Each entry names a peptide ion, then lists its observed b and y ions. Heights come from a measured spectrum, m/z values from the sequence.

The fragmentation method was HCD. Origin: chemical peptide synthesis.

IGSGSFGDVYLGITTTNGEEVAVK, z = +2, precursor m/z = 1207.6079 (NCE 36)
#1 [147.113]=67 <y1>
#2 [171.113]=38 <b2>
#3 [246.181]=48 <y2>
#4 [258.145]=14 <b3>
#5 [315.166]=13 <b4>
#6 [317.218]=100 <y3>
#7 [416.287]=65 <y4>
#8 [545.329]=68 <y5>
#9 [549.267]=17 <b6>
#10 [606.288]=17 <b7>
#11 [674.372]=29 <y6>
#12 [721.315]=63 <b8>
#13 [731.393]=70 <y7>
#14 [820.384]=20 <b9>
#15 [845.436]=34 <y8>
#16 [946.484]=51 <y9>
#17 [983.447]=21 <b10>
#18 [1047.532]=52 <y10>
#19 [1148.579]=77 <y11>
#20 [1261.663]=29 <y12>
#21 [1318.685]=86 <y13>
#22 [1431.769]=50 <y14>
#23 [1594.832]=30 <y15>

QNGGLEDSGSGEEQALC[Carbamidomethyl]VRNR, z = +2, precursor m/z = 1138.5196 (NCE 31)
#1 [175.119]=6 <y1>
#2 [289.162]=4 <y2>
#3 [666.328]=3 <y11^2>
#4 [709.844]=2 <y12^2>
#5 [714.305]=3 <b7>
#6 [738.355]=5 <y13^2>
#7 [781.871]=100 <y14^2>
#8 [839.384]=14 <y15^2>
#9 [903.905]=2 <y16^2>
#10 [960.447]=2 <y17^2>
#11 [988.958]=3 <y18^2>
#12 [1016.542]=4 <y8>
#13 [1017.469]=9 <y19^2>
#14 [1051.464]=2 <b20^2>
#15 [1074.490]=4 <y20^2>
#16 [1145.584]=3 <y9>
#17 [1459.593]=1 <b15>
#18 [1562.734]=6 <y14>
#19 [1572.677]=1 <b16>
#20 [1677.761]=2 <y15>

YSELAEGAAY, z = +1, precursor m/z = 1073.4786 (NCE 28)
#1 [182.081]=11 <y1>
#2 [251.103]=30 <b2>
#3 [253.118]=25 <y2>
#4 [380.145]=73 <b3>
#5 [493.229]=63 <b4>
#6 [510.219]=44 <y5>
#7 [564.266]=62 <b5>
#8 [581.257]=32 <y6>
#9 [693.309]=51 <b6>
#10 [750.330]=35 <b7>
#11 [821.368]=100 <b8>
#12 [892.405]=44 <b9>

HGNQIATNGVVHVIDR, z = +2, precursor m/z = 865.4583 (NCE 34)
#1 [175.119]=100 <y1>
#2 [195.088]=33 <b2>
#3 [290.146]=3 <y2>
#4 [309.131]=15 <b3>
#5 [403.230]=11 <y3>
#6 [437.189]=34 <b4>
#7 [502.298]=9 <y4>
#8 [550.273]=17 <b5>
#9 [614.813]=3 <b12^2>
#10 [621.310]=11 <b6>
#11 [639.357]=18 <y5>
#12 [738.426]=14 <y6>
#13 [778.402]=11 <b15^2>
#14 [796.929]=5 <y15^2>
#15 [836.401]=5 <b8>
#16 [837.494]=5 <y7>
#17 [894.516]=15 <y8>
#18 [992.491]=5 <b10>
#19 [1008.559]=15 <y9>
#20 [1109.606]=32 <y10>
#21 [1180.643]=55 <y11>
#22 [1293.727]=18 <y12>
#23 [1421.786]=11 <y13>
#24 [1535.829]=10 <y14>
#25 [1555.798]=9 <b15>
#26 [1592.850]=12 <y15>

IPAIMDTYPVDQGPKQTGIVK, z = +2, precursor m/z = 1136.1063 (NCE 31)
#1 [147.113]=4 <y1>
#2 [211.144]=13 <b2>
#3 [246.181]=7 <y2>
#4 [282.181]=62 <b3>
#5 [395.265]=19 <b4>
#6 [416.287]=7 <y4>
#7 [517.334]=8 <y5>
#8 [526.306]=7 <b5>
#9 [528.314]=1 <y10^2>
#10 [641.333]=17 <b6>
#11 [645.393]=6 <y6>
#12 [683.888]=13 <y13^2>
#13 [742.380]=10 <b7>
#14 [765.420]=5 <y14^2>
#15 [815.944]=6 <y15^2>
#16 [870.541]=10 <y8>
#17 [873.457]=3 <y16^2>
#18 [905.444]=11 <b8>
#19 [927.562]=18 <y9>
#20 [938.977]=6 <y17^2>
#21 [956.977]=2 <b18^2>
#22 [995.519]=7 <y18^2>
#23 [1031.038]=2 <y19^2>
#24 [1055.621]=20 <y10>
#25 [1079.564]=26 <y20^2>
#26 [1101.565]=2 <b10>
#27 [1170.648]=16 <y11>
#28 [1216.592]=4 <b11>
#29 [1269.716]=4 <y12>
#30 [1366.769]=100 <y13>
#31 [1529.832]=19 <y14>
#32 [1630.880]=15 <y15>
#33 [1745.907]=17 <y16>
#34 [1876.947]=17 <y17>
#35 [1990.031]=2 <y18>

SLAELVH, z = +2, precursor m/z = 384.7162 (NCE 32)
#1 [156.077]=100 <y1>
#2 [201.123]=20 <b2>
#3 [255.145]=26 <y2>
#4 [272.160]=5 <b3>
#5 [368.229]=9 <y3>
#6 [497.272]=8 <y4>
#7 [568.309]=28 <y5>

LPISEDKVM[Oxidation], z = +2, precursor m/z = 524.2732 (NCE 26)
#1 [166.053]=9 <y1>
#2 [211.144]=23 <b2>
#3 [265.122]=1 <y2>
#4 [324.228]=6 <b3>
#5 [411.260]=2 <b4>
#6 [419.205]=4 <y7^2>
#7 [467.731]=100 <y8^2>
#8 [508.244]=3 <y4>
#9 [637.286]=6 <y5>
#10 [724.318]=41 <y6>
#11 [783.425]=1 <b7>
#12 [837.402]=28 <y7>
#13 [934.455]=8 <y8>

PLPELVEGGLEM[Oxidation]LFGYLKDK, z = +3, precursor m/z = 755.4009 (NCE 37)
#1 [147.113]=40 <y1>
#2 [211.144]=86 <b2>
#3 [262.140]=53 <y2>
#4 [390.235]=53 <y3>
#5 [435.740]=7 <y7^2>
#6 [437.239]=12 <b4>
#7 [503.319]=44 <y4>
#8 [550.324]=12 <b5>
#9 [630.321]=5 <y10^2>
#10 [649.392]=14 <b6>
#11 [666.382]=30 <y5>
#12 [715.373]=9 <y12^2>
#13 [723.404]=100 <y6>
#14 [743.884]=9 <y13^2>
#15 [808.405]=7 <y14^2>
#16 [857.940]=7 <y15^2>
#17 [870.472]=72 <y7>
#18 [892.477]=19 <b9>
#19 [983.556]=28 <y8>
#20 [1005.562]=9 <b10>
#21 [1027.529]=7 <y18^2>
#22 [1130.591]=14 <y9>
#23 [1259.634]=14 <y10>
#24 [1486.761]=16 <y13>
#25 [1615.804]=9 <y14>

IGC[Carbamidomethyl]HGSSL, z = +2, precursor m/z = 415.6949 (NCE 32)
#1 [110.071]=49 <imm H>
#2 [132.102]=57 <y1>
#3 [171.113]=20 <b2>
#4 [219.134]=29 <y2>
#5 [331.143]=4 <b3>
#6 [468.202]=8 <b4>
#7 [500.246]=45 <y5>
#8 [525.224]=14 <b5>
#9 [612.256]=17 <b6>
#10 [660.277]=32 <y6>
#11 [699.288]=34 <b7>
#12 [717.298]=100 <y7>

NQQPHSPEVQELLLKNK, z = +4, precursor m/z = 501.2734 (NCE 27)
#1 [147.113]=16 <y1>
#2 [243.109]=29 <b2>
#3 [261.156]=13 <y2>
#4 [303.143]=2 <b5^2>
#5 [308.213]=4 <y5^2>
#6 [346.659]=4 <b6^2>
#7 [362.229]=2 <y9^3>
#8 [364.755]=9 <y6^2>
#9 [371.167]=11 <b3>
#10 [389.251]=9 <y3>
#11 [429.276]=2 <y7^2>
#12 [437.594]=11 <y11^3>
#13 [459.707]=7 <b8^2>
#14 [466.605]=7 <y12^3>
#15 [493.306]=11 <y8^2>
#16 [509.241]=4 <b9^2>
#17 [512.291]=18 <y13^3>
#18 [542.840]=18 <y9^2>
#19 [544.642]=100 <y14^3>
#20 [573.270]=2 <b10^2>
#21 [587.328]=7 <y15^3>
#22 [607.361]=4 <y10^2>
#23 [615.419]=29 <y5>
#24 [630.014]=9 <y16^3>
#25 [637.792]=11 <b11^2>
#26 [655.888]=29 <y11^2>
#27 [699.404]=27 <y12^2>
#28 [728.503]=9 <y6>
#29 [767.933]=7 <y13^2>
#30 [816.459]=7 <y14^2>
#31 [857.545]=9 <y7>
#32 [985.604]=4 <y8>
#33 [1017.475]=2 <b9>
#34 [1084.672]=2 <y9>

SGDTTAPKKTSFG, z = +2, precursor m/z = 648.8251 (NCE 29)
#1 [145.061]=9 <b2>
#2 [223.108]=23 <y2>
#3 [260.088]=32 <b3>
#4 [310.140]=5 <y3>
#5 [361.135]=23 <b4>
#6 [382.719]=5 <y7^2>
#7 [418.237]=9 <y8^2>
#8 [462.183]=9 <b5>
#9 [468.761]=14 <y9^2>
#10 [519.285]=45 <y10^2>
#11 [533.220]=14 <b6>
#12 [537.775]=9 <b11^2>
#13 [539.282]=14 <y5>
#14 [576.798]=18 <y11^2>
#15 [605.309]=9 <y12^2>
#16 [611.309]=9 <b12^2>
#17 [667.377]=5 <y6>
#18 [764.430]=100 <y7>
#19 [835.467]=36 <y8>
#20 [886.463]=9 <b9>
#21 [936.515]=18 <y9>
#22 [987.511]=9 <b10>
#23 [1037.563]=5 <y10>
#24 [1074.543]=9 <b11>

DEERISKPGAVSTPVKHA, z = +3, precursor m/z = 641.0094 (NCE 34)
#1 [227.114]=100 <y2>
#2 [245.077]=10 <b2>
#3 [355.209]=14 <y3>
#4 [374.119]=3 <b3>
#5 [478.246]=8 <b8^2>
#6 [530.221]=8 <b4>
#7 [532.298]=11 <y11^2>
#8 [542.275]=8 <b10^2>
#9 [551.330]=20 <y5>
#10 [591.809]=9 <b11^2>
#11 [643.305]=6 <b5>
#12 [652.378]=5 <y6>
#13 [685.849]=6 <b13^2>
#14 [730.337]=17 <b6>
#15 [734.376]=4 <b14^2>
#16 [739.410]=14 <y7>
#17 [783.910]=6 <b15^2>
#18 [838.478]=5 <y8>
#19 [847.957]=12 <b16^2>
#20 [858.432]=43 <b7>
#21 [966.537]=4 <y10>

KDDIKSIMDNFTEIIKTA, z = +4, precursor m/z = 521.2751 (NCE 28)
#1 [191.103]=11 <y2>
#2 [216.644]=4 <y4^2>
#3 [244.129]=5 <b2>
#4 [273.186]=20 <y5^2>
#5 [300.671]=3 <b5^2>
#6 [319.198]=57 <y3>
#7 [337.708]=2 <y6^2>
#8 [344.187]=6 <b6^2>
#9 [359.156]=19 <b3>
#10 [388.232]=18 <y7^2>
#11 [400.729]=4 <b7^2>
#12 [432.282]=73 <y4>
#13 [436.548]=2 <b11^3>
#14 [461.766]=3 <y8^2>
#15 [466.250]=9 <b8^2>
#16 [470.231]=24 <b12^3>
#17 [472.240]=27 <b4>
#18 [523.763]=22 <b9^2>
#19 [545.366]=81 <y5>
#20 [580.784]=99 <b10^2>
#21 [600.335]=6 <b5>
#22 [654.319]=57 <b11^2>
#23 [665.015]=4 <b17^3>
#24 [674.408]=100 <y6>
#25 [704.842]=19 <b12^2>
#26 [769.364]=49 <b13^2>
#27 [775.456]=28 <y7>
#28 [800.451]=4 <b7>
#29 [825.906]=6 <b14^2>
#30 [882.448]=3 <b15^2>
#31 [931.492]=2 <b8>
#32 [1046.519]=4 <b9>
#33 [1160.562]=2 <b10>

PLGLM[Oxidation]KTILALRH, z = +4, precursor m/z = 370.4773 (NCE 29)
#1 [156.077]=33 <y1>
#2 [211.144]=15 <b2>
#3 [213.135]=5 <y3^2>
#4 [248.653]=12 <y4^2>
#5 [268.166]=18 <b3>
#6 [275.176]=2 <y7^3>
#7 [305.195]=18 <y5^2>
#8 [312.178]=19 <y2>
#9 [317.875]=1 <y8^3>
#10 [361.737]=6 <y6^2>
#11 [366.887]=1 <y9^3>
#12 [379.217]=6 <b7^2>
#13 [381.250]=18 <b4>
#14 [404.581]=1 <y10^3>
#15 [412.261]=7 <y7^2>
#16 [423.588]=6 <y11^3>
#17 [425.262]=49 <y3>
#18 [435.760]=5 <b8^2>
#19 [441.944]=1 <b12^3>
#20 [461.283]=6 <y12^3>
#21 [476.309]=8 <y8^2>
#22 [492.302]=1 <b9^2>
#23 [496.299]=100 <y4>
#24 [528.285]=4 <b5>
#25 [549.826]=7 <y9^2>
#26 [606.368]=2 <y10^2>
#27 [609.383]=59 <y5>
#28 [634.879]=11 <y11^2>
#29 [656.380]=4 <b6>
#30 [722.467]=11 <y6>
#31 [757.428]=2 <b7>
#32 [823.515]=12 <y7>
#33 [951.610]=2 <y8>